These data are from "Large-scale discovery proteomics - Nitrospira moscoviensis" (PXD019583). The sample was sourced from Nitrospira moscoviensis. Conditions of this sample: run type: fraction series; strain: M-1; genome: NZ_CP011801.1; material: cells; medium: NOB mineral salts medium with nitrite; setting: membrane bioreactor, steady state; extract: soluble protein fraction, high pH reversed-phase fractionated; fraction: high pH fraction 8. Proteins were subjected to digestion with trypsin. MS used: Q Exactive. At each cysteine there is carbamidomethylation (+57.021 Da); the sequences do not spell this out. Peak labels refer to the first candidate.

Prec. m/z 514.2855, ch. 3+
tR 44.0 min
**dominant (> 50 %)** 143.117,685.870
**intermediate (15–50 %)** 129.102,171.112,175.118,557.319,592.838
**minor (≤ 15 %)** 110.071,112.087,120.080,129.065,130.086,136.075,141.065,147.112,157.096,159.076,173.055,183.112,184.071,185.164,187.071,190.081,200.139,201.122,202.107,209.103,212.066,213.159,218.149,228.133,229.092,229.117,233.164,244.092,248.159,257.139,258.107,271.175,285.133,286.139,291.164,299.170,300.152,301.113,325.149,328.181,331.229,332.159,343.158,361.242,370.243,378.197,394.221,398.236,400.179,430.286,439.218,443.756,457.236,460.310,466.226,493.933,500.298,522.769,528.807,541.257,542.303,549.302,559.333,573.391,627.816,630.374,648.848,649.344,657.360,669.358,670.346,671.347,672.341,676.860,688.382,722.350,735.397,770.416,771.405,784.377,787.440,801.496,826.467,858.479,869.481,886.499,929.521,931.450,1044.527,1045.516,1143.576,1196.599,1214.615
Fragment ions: 112.087 is R-NH3 immonium; 129.065 is int. AG; 143.117 is a2; 159.076 is int. GE-CO; 171.112 is b2; 175.118 is y1; 185.164 is int. LV-CO; 187.071 is int. GE; 200.139 is a3; 201.122 is int. VE-CO; 213.159 is int. LV; 228.133 is b3; 229.117 is int. VE; 258.107 is int. GEA; 286.139 is int. VGE; 299.170 is int. AGGL; 394.221 is y6 2+; 430.286 is y3; 443.756 is y7 2+; 500.298 is y8 2+; 528.807 is y9 2+; 542.303 is y4-NH3; 557.319 is y10 2+; 559.333 is y4; 592.838 is y11 2+; 648.848 is y12-NH3 2+; 649.344 is y12-NH3 2+ iso1; 657.360 is y12 2+; 671.347 is y5-NH3; 676.860 is y13-H2O 2+; 685.870 is y13 2+; 735.397 is y14 2+; 770.416 is y6-NH3; 787.440 is y6; 869.481 is y7-NH3; 886.499 is y7
Candidates, best first:
1) AVGEAGGLVVEEVRR: 99%
Modifications: none
Elemental formula: C65H113N21O22
Calculated monoisotopic mass: 1539.8369 Da
Precursor error: -1.4 ppm
Intensity explained: 61%
Bonds covered: 12 of 14
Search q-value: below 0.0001
Protein: K(+)-insensitive pyrophosphate-energized proton pump (hppA, A0A0K2GGC2)
Neutral mass: 1539.835 Da
Order not fixed by the main ion series: V10-E11, V13-R14
Likely also present: VGDQVLFDKYSGSK/3 at m/z 514.93, with 147.112 is y1; 157.096 is b2; 291.164 is y3; 378.197 is y4; 400.179 is b4; 541.257 is y5; 669.358 is y6; 784.377 is y7; 931.450 is y8; 1044.527 is y9